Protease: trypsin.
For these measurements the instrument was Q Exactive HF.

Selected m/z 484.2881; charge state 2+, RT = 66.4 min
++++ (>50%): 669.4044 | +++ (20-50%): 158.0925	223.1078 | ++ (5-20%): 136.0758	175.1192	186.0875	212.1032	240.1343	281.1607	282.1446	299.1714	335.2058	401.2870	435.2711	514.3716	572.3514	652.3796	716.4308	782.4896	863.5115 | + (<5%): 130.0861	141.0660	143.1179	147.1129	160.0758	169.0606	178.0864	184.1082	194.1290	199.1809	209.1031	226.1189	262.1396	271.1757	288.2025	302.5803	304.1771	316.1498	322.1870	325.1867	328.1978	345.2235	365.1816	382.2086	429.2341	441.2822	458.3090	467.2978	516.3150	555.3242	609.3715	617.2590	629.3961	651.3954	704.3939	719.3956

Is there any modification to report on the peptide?
No modifications to list.

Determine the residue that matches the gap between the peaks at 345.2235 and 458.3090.
A residue mass of 113.0841, that of leucine or isoleucine (L/I), matches the observed gap of 113.0855.

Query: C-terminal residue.
Arginine [R].

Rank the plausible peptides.
NALPNLGLR (confidence 0.99)

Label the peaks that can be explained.
158.0925 (a2+); 169.0606 (b2-NH3+); 175.1192 (y1+); 184.1082 (internal PN-CO); 186.0875 (b2+); 212.1032 (internal PN); 271.1757 (a3+); 281.1607 (b3-H2O+); 282.1446 (b3-NH3+); 288.2025 (y2+); 299.1714 (b3+); 325.1867 (internal LPN); 328.1978 (y3-NH3+); 335.2058 (y6++); 345.2235 (y3+); 382.2086 (internal PNLG); 441.2822 (y4-NH3+); 458.3090 (y4+); 555.3242 (y5-NH3+); 572.3514 (y5+); 652.3796 (y6-NH3+); 669.4044 (y6+); 782.4896 (y7+)